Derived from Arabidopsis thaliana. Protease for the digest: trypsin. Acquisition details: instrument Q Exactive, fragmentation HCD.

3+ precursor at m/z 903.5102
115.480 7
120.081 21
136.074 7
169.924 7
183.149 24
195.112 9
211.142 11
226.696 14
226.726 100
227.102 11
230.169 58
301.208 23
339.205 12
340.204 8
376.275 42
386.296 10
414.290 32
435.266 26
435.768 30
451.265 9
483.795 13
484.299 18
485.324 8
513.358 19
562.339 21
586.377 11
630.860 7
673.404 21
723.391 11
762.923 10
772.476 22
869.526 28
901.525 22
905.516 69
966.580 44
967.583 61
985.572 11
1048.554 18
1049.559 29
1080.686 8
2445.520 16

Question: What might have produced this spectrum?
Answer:
1. [TMT6plex]-AALTSLDM[Oxidation]PLQGVSLPPPLADK[TMT6plex] (prob. 98%)

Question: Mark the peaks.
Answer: [(376.275, "y1"), (562.339, "y3"), (772.476, "y5"), (869.526, "y6"), (435.266, "y6^2+"), (966.580, "y7"), (483.795, "y7^2+"), (301.208, "b1"), (485.324, "b3"), (586.377, "b4"), (673.404, "b5"), (901.525, "b7"), (1048.554, "b8"), (339.205, "internal PLQ"), (230.169, "whole tag")]

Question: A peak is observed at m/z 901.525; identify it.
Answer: That peak, m/z 901.525, is b7: the first 7 residues (AALTSLD), charge 1+.

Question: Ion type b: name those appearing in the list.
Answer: b1, b3, b4, b5, b7 and b8.